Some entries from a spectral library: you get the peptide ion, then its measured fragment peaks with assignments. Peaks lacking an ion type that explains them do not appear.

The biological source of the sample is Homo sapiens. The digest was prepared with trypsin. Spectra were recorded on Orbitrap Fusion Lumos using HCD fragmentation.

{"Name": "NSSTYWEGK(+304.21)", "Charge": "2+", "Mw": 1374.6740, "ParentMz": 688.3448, "Mz": [136.0759, 159.0918, 171.0765, 174.0873, 184.0717, 185.0557, 189.0869, 202.0822, 237.1233, 247.1079, 265.1184, 271.1038, 272.0876, 288.1341, 289.1147, 305.2145, 316.1292, 322.1551, 334.1399, 350.1500, 352.1504, 372.1514, 390.1620, 403.7224, 412.2353, 451.3205, 479.1925, 508.3419, 525.2303, 535.2147, 553.2251, 619.3737, 637.3843, 722.2770, 739.3040, 805.4536, 806.4380, 823.4631, 868.3461, 968.5174, 986.5261, 1087.5730, 1174.6047], "intensity": [13, 12, 4, 13, 2, 4, 1, 33, 5, 1, 3, 14, 1, 3, 3, 5, 6, 5, 7, 8, 1, 28, 3, 5, 1, 14, 1, 100, 1, 6, 1, 13, 80, 1, 2, 1, 3, 79, 2, 1, 25, 8, 3], "label": ["Imm-Y", "Imm-W", "internal-ST-18", "a2", "b2-18", "b2-17", "internal-ST", "b2", "internal-TY-28", "internal-TY-18", "internal-TY", "b3-18", "b3-17", "internal-WE-28", "b3", "whole tag", "internal-WE", "internal-YW-28", "internal-STY-18", "internal-YW", "internal-STY", "b4-18", "b4", "y4-17^2", "y4^2", "y1", "internal-YWE", "y2", "a5", "b5-18", "b5", "y3-18", "y3", "b6-17", "b6", "y4-18", "y4-17", "y4", "b7", "y5-18", "y5", "y6", "y7"]}
Confidence: 99%

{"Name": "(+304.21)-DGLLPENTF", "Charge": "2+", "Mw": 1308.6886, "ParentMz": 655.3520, "Mz": [120.0809, 166.0863, 183.1491, 188.1029, 199.1076, 211.1440, 216.0978, 227.1025, 249.1234, 267.1339, 305.2145, 341.1455, 363.1661, 364.1502, 381.1765, 420.2415, 442.1928, 477.2631, 562.3523, 589.2609, 590.2451, 590.3469, 607.2716, 675.4360, 685.4200, 703.4307, 800.4813, 901.5307, 929.5247, 1043.5670], "intensity": [11, 6, 2, 5, 11, 2, 11, 20, 5, 10, 5, 22, 11, 8, 4, 10, 8, 16, 26, 7, 9, 88, 10, 17, 2, 100, 1, 4, 11, 5], "label": ["Imm-F", "y1", "internal-LP-28", "internal-NT-28", "internal-PE-28", "internal-LP", "internal-NT", "internal-PE", "y2-18", "y2", "whole tag", "internal-PEN", "y3-18", "y3-17", "y3", "b1", "internal-PENT", "b2", "a3", "y5-18", "y5-17", "b3", "y5", "a4", "b4-18", "b4", "b5", "a6", "b6", "b7"]}
Confidence: 99%

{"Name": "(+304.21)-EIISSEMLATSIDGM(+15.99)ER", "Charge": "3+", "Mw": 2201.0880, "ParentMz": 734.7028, "Mz": [171.0762, 173.0918, 175.1186, 185.1285, 189.0867, 199.0708, 217.0813, 217.1366, 245.1316, 286.1027, 304.1130, 304.1610, 305.2141, 434.2566, 444.2198, 453.7026, 508.2180, 547.3412, 559.2458, 623.2448, 660.4252, 672.3316, 729.4470, 736.3286, 747.4574, 759.3632, 816.4791, 823.3612, 834.4891, 860.4106, 924.4087, 931.4474, 935.5363, 945.5221, 963.5322, 977.4349, 995.4462, 1044.5317, 1066.5764, 1090.5193, 1094.5726, 1108.5308, 1175.5773, 1207.6555, 1221.5684, 1239.5746], "intensity": [3, 3, 9, 2, 2, 10, 7, 4, 2, 9, 4, 4, 5, 13, 25, 2, 23, 46, 21, 24, 51, 10, 11, 21, 24, 29, 24, 25, 12, 41, 34, 41, 6, 15, 100, 8, 29, 12, 5, 4, 48, 11, 3, 7, 3, 4], "label": ["internal-TS-18", "internal-AT", "y1", "internal-LA", "internal-TS", "internal-SE-18", "internal-SE", "internal-ML-28", "internal-ML", "internal-SSE-18", "internal-SSE", "y2", "whole tag", "b1", "y4-64", "y8-18^2", "y4", "b2", "y5-64", "y5", "b3", "y6-64", "b4-18", "y6", "b4", "y7-64", "b5-18", "y7", "b5", "y8-64", "y8", "y9-64", "a6", "b6-18", "b6", "y9-18", "y9", "y10-64", "a7", "y10-18", "b7", "y10", "y11-64", "b8", "y11-18", "y11"]}
Confidence: 99%